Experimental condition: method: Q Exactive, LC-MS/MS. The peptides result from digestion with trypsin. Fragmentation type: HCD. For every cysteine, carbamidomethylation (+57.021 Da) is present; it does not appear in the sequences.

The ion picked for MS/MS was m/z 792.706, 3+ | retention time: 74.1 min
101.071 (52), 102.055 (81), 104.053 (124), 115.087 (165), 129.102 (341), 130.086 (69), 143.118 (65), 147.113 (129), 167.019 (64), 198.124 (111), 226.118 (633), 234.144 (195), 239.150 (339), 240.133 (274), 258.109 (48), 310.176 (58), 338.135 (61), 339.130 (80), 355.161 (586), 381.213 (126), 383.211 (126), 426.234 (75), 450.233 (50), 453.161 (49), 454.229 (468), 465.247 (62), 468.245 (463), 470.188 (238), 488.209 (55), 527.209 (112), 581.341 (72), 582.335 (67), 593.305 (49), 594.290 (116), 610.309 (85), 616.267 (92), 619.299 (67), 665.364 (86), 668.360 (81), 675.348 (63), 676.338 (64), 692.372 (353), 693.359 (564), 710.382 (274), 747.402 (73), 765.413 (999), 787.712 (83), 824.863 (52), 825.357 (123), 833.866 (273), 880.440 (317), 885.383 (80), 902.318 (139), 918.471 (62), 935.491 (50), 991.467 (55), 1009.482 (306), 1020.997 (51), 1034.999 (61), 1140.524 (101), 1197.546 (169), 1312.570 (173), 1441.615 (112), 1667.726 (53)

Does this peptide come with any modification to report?
The answer is yes: deamidation on N10.

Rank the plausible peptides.
#1 QKPQEVPQEN[Deamidated]GMEDPSISFSK [0.99]

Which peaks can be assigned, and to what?
a1 = 101.071; immonium E = 102.055; immonium M = 104.053; y1-H2O = 129.102; y1-NH3 = 130.086; y1 = 147.113; int(PQ-CO) = 198.124; int(PQ) = 226.118; y2 = 234.144; b2-H2O = 239.150; b2-NH3 = 240.133; int(QE) = 258.109; int(PQE) = 355.161; y3 = 381.213; y7++ = 383.211; y4-H2O = 450.233; int(PQEV) = 454.229; b4-NH3 = 465.247; y4 = 468.245; int(PQEN[Deamidated]) = 470.188; int(PQEN[Deamidated]G) = 527.209; b5-H2O = 593.305; b5-NH3 = 594.290; y6 = 668.360; b6-H2O = 692.372; b6-NH3 = 693.359; b6 = 710.382; y7-H2O = 747.402; y7 = 765.413; y15-H2O++ = 824.863; y15-NH3++ = 825.357; y15++ = 833.866; y8 = 880.440; b8-NH3 = 918.471; b8 = 935.491; y9-H2O = 991.467; y9 = 1009.482; y10 = 1140.524; y11 = 1197.546; y12 = 1312.570; y13 = 1441.615

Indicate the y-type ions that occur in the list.
y1, y2, y3, y4, y6, y7, y8, y9, y10, y11, y12, y13 and y15.

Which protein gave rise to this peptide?
Nucleolar protein 56 (NOP56, O00567), residues 485 to 505.

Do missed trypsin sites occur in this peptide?
The peptide contains none.

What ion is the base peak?
The annotation at m/z 765.413 is y7, which stands for the last 7 residues (PSISFSK), charge 1+.